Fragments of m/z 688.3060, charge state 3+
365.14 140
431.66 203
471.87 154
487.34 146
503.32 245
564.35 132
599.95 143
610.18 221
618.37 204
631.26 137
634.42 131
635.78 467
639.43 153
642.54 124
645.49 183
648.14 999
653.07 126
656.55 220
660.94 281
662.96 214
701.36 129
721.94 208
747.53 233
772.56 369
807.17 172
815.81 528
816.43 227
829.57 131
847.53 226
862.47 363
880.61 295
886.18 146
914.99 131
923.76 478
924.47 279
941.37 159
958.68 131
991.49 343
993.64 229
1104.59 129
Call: unassigned
Neutral mass: 2061.896 Da

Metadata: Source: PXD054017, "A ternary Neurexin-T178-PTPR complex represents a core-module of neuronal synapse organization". Species listed for the study: Mus musculus and Rattus norvegicus. Experimental condition: material: brain membrane fraction; treatment: affinity purification with anti-GBRA1; method: Orbitrap Elite, CID top10. The proteins were cleaved with trypsin. Fragment tolerance: 0.5 m/z.